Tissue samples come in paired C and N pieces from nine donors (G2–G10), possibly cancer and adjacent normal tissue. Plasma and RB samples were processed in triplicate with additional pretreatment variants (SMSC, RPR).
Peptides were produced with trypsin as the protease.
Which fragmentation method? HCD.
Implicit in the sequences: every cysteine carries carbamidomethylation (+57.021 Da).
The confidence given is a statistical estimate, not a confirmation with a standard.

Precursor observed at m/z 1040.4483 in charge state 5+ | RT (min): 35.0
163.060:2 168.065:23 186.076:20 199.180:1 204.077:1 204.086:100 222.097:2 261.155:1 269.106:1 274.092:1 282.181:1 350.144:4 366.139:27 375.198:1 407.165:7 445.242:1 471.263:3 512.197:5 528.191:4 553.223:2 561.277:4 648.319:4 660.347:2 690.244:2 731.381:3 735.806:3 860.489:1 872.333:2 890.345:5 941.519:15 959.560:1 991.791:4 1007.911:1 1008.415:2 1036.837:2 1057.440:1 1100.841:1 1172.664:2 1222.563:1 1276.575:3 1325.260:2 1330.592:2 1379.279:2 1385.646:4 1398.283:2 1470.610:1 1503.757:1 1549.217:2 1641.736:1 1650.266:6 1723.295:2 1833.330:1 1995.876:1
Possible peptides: {"MHYDQSQPPYYNVTAM(+15.99)NVPIAVWNGGK, glycosylated (about 2102 Da of glycan, composition uncertain)": 0.90}
Measured neutral mass: 5197.205 Da
Interpreted peaks:
163.060 2 ?
168.065 23 HexNAc-2H2O oxonium
186.076 20 HexNAc-H2O oxonium
199.180 1 ?
204.077 1 ?
204.086 100 HexNAc oxonium
222.097 2 ?
261.155 1 y3
269.106 1 b2
274.092 1 ?
282.181 1 int(PIA)
350.144 4 ?
366.139 27 HexHexNAc oxonium
375.198 1 y4
407.165 7 ?
445.242 1 ?
471.263 3 y9^2
512.197 5 HexHexNAcFuc oxonium
528.191 4 Hex2HexNAc oxonium
553.223 2 ?
561.277 4 y5
648.319 4 ?
660.347 2 y6
690.244 2 ?
731.381 3 y7
735.806 3 ?
860.489 1 ?
872.333 2 b7-18
890.345 5 b7
941.519 15 y9
959.560 1 ?
991.791 4 ?
1007.911 1 ?
1008.415 2 ?
1036.837 2 ?
1057.440 1 ?
1100.841 1 ?
1172.664 2 ?
1222.563 1 ?
1276.575 3 ?
1325.260 2 ?
1330.592 2 ?
1379.279 2 ?
1385.646 4 ?
1398.283 2 ?
1470.610 1 ?
1503.757 1 ?
1549.217 2 ?
1641.736 1 ?
1650.266 6 Y1^2
1723.295 2 Y1+Fuc^2
1833.330 1 ?
1995.876 1 ?